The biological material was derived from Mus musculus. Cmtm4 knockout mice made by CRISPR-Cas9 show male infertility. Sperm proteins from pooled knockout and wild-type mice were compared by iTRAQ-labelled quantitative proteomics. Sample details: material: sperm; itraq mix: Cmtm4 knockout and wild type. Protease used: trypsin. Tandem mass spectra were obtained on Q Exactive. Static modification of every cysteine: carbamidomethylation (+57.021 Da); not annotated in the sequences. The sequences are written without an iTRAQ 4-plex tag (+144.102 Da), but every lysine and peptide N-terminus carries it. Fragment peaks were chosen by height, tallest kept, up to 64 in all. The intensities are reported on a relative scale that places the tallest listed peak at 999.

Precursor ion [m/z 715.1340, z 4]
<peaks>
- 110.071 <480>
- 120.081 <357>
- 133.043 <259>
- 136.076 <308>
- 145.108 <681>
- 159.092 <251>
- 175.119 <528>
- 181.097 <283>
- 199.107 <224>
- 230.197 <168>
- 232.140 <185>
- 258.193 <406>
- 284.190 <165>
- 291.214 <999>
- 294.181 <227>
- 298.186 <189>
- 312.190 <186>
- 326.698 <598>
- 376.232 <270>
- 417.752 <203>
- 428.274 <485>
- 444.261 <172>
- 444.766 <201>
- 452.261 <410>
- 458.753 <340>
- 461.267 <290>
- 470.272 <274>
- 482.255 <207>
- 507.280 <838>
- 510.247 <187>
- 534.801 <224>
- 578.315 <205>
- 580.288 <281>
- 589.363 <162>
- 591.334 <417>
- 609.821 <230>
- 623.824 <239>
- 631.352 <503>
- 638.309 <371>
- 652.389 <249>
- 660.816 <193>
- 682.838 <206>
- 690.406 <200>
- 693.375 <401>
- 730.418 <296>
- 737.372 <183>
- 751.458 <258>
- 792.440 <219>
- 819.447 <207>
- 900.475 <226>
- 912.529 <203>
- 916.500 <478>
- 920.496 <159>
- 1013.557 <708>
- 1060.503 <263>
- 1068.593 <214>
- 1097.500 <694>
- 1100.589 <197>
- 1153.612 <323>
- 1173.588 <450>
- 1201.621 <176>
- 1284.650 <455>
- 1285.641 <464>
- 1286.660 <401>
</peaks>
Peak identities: 291.214 -> y1 +K; 428.274 -> y2 +H; 591.334 -> y3 +Y; 690.406 -> y4 +V; 819.447 -> y5 +E; 916.500 -> y6 +P; 458.753 -> y6(2+); 1013.557 -> y7 +P; 507.280 -> y7(2+); 1100.589 -> y8 +S; 1201.621 -> y9 +T; 258.193 -> b1 +L; 298.186 -> b4(2+) +LSH; 652.389 -> b5 +G; 326.698 -> b5(2+); 751.458 -> b6 +V; 376.232 -> b6(2+); 470.272 -> b8(2+) +TS; 623.824 -> b10(2+) +FC; 417.752 -> b7-H2O(2+); 461.267 -> b8-H2O(2+); 1068.593 -> b9-H2O; 534.801 -> b9-H2O(2+); 230.197 -> a1; 181.097 -> internal-PT-H2O; 199.107 -> internal-PT; 294.181 -> internal-PTL-H2O; 312.190 -> internal-PTL; 110.071 -> Imm-H; 120.081 -> Imm-F; 133.043 -> Imm-C(cam); 136.076 -> Imm-Y; 145.108 -> whole tag
Rank 1: LLSHGVTSFCPTLVTSPPEVYHK 99%
Precursor error: -0.7 ppm
Matched intensity: 56%
Bond coverage: 15 of 22
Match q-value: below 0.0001
Observed mass: 2856.507 Da
Stretches of unproven order: L2-H4, T7-S8, F9-C10, P11-V14